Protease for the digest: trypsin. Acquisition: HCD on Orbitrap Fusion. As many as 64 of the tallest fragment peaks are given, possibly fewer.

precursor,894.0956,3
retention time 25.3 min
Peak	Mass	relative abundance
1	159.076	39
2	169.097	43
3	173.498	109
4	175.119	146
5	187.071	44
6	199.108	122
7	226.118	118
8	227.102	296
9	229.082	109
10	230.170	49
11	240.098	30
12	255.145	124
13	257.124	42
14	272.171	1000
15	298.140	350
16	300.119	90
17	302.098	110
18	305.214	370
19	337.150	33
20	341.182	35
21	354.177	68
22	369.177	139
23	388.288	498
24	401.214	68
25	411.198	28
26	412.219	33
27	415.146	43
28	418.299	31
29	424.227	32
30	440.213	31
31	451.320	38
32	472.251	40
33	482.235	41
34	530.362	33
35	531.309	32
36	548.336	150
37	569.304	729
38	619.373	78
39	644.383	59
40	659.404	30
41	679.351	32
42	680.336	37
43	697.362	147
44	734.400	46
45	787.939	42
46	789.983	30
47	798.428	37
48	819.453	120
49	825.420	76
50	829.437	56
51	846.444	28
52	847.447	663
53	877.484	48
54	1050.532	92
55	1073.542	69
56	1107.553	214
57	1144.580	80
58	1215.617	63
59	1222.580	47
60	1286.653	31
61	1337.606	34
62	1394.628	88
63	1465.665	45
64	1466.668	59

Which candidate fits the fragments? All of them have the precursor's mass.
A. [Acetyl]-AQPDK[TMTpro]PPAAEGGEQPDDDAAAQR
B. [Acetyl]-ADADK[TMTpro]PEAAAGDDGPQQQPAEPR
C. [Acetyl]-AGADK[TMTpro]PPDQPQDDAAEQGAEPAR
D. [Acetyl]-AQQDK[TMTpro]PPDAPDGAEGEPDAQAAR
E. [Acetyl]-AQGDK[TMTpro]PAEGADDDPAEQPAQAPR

Answer: B

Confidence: secure, 99%
Interpreted peaks: internal DA-CO (159.076), internal PA (169.097), y1 (175.119), internal DA (187.071), internal PE-CO (199.108), internal PQ (226.118), internal PE (227.102), b2 (229.082), y2-NH3 (255.145), internal QQ (257.124), y2 (272.171), internal PEA (298.140), b3 (300.119), internal DAD (302.098), whole tag (305.214), internal PQQ (354.177), internal PEAA (369.177), y3 (401.214), internal GPQQ (411.198), b4 (415.146), b5++ (424.227), internal PEAAA (440.213), y4 (472.251), internal PQQQ (482.235), internal K[TMTpro]P (530.362), internal DK[TMTpro] (548.336), y5 (569.304), internal ADK[TMTpro] (619.373), internal K[TMTpro]PE (659.404), y6-H2O (679.351), y6-NH3 (680.336), y6 (697.362), internal DADK[TMTpro] (734.400), a5 (819.453), y7 (825.420), b5-H2O (829.437), b5 (847.447), y9 (1050.532), b7 (1073.542), y10 (1107.553), b8 (1144.580), b9 (1215.617), y11 (1222.580), b10 (1286.653), y12 (1337.606), y13 (1394.628), y14 (1465.665), y14 M+1 (1466.668)